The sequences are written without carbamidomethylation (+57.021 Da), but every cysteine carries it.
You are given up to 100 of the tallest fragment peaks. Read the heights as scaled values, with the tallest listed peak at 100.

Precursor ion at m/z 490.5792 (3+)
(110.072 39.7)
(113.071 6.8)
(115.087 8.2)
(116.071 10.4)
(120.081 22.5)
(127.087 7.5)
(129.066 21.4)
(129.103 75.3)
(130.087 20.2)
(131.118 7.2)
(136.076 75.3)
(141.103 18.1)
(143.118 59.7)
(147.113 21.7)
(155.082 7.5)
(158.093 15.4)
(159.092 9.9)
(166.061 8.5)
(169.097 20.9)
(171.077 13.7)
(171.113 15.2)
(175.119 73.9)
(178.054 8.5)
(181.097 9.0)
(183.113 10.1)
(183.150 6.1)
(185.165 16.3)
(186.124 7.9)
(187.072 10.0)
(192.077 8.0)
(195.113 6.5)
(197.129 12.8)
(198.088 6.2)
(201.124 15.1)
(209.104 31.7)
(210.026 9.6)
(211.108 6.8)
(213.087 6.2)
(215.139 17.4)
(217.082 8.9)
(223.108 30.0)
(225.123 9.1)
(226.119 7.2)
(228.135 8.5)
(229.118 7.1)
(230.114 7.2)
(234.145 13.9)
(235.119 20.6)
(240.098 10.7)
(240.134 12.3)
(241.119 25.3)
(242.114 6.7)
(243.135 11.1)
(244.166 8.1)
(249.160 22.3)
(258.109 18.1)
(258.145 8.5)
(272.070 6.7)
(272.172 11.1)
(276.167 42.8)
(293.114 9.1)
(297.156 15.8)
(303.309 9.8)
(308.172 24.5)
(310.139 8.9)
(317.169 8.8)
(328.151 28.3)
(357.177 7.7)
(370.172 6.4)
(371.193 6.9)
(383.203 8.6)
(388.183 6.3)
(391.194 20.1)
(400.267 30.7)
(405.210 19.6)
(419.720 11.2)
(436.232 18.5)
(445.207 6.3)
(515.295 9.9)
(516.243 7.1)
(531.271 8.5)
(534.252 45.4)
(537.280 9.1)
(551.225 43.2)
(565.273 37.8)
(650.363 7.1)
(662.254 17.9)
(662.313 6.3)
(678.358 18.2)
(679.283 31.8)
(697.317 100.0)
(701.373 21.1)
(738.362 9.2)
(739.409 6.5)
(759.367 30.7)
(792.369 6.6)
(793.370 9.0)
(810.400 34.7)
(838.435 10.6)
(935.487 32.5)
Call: AHVQELLQCSER (0.99)
PTMs: only the fixed ones; Calculated monoisotopic mass: 1468.7093 Da; Mass error: +4.4 ppm; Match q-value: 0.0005; Protein's organism: Mus musculus; Observed mass: 1468.716 Da; Order not shown by the fragments: A1-H2, S10-E11
Interpreted peaks: y1 = 175.12 | y3 = 391.19 | y4 = 551.23 | y5 = 679.28 | y6 = 792.37 | b2 = 209.10 | b3 = 308.17 | b4 = 436.23 | b5 = 565.27 | b6 = 678.36 | y1-17 = 158.09 | y5-17 = 662.25 | a5 = 537.28 | a6 = 650.36 | internal VQE = 357.18 | immonium H = 110.07
Apparently also in the isolation window: LEQSTAVPAQPHWDKPR (4+, m/z 490.76): b2 = 243.14 | y2 = 272.17 | b3 = 371.19 | y3 = 400.27 | y4 = 515.30 | y5 = 701.37 | y6 = 838.44 | y7 = 935.49

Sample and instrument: Organism(s): Mus musculus. Experimental condition: strain: C57BL/6J; material: isolated lung alveolar type 2 cells; genotype: Sftpc I73T knock-in (I73T/CreERT). Enzyme: trypsin. MS instrument: Q Exactive HF | fragmentation: HCD.